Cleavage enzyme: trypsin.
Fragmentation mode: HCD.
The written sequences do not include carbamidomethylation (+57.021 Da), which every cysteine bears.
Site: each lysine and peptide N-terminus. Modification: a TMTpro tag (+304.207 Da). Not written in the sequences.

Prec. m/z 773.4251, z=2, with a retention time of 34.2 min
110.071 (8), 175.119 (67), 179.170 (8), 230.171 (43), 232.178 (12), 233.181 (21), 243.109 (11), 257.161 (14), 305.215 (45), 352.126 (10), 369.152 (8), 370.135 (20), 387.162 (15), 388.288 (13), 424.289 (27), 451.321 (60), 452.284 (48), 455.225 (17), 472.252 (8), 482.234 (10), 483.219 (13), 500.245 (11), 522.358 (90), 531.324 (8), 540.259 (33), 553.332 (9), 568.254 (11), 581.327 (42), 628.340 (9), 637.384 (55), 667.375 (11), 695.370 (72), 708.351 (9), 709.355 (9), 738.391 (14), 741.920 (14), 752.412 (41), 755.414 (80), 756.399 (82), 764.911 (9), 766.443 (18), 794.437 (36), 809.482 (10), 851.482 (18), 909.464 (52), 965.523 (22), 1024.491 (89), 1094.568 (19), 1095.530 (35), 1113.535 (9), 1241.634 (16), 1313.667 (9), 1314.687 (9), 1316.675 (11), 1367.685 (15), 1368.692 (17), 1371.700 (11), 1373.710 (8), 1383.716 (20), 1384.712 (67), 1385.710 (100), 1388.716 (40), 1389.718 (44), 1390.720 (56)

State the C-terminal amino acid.
That is lysine (K).

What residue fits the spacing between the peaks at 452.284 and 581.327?
Taking the difference yields 129.043, in agreement with glutamate (E), residue mass 129.043.

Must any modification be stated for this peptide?
The answer is no.

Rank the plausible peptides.
FENVDDAK (99%)

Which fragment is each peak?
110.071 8 ?
175.119 67 ?
179.170 8 ?
230.171 43 ?
232.178 12 ?
233.181 21 ?
243.109 11 ?
257.161 14 ?
305.215 45 whole tag
352.126 10 ?
369.152 8 ?
370.135 20 ?
387.162 15 ?
388.288 13 ?
424.289 27 a1
451.321 60 y1
452.284 48 b1
455.225 17 ?
472.252 8 ?
482.234 10 ?
483.219 13 ?
500.245 11 ?
522.358 90 y2
531.324 8 ?
540.259 33 ?
553.332 9 a2
568.254 11 ?
581.327 42 b2
628.340 9 ?
637.384 55 y3
667.375 11 a3
695.370 72 b3
708.351 9 ?
709.355 9 ?
738.391 14 ?
741.920 14 ?
752.412 41 y4
755.414 80 ?
756.399 82 ?
764.911 9 p-NH3^2
766.443 18 a4
794.437 36 b4
809.482 10 ?
851.482 18 y5
909.464 52 b5
965.523 22 y6
1024.491 89 b6
1094.568 19 y7
1095.530 35 b7
1113.535 9 ?
1241.634 16 ?
1313.667 9 ?
1314.687 9 ?
1316.675 11 ?
1367.685 15 ?
1368.692 17 ?
1371.700 11 ?
1373.710 8 ?
1383.716 20 ?
1384.712 67 ?
1385.710 100 ?
1388.716 40 ?
1389.718 44 ?
1390.720 56 ?

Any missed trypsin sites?
No missed cleavages.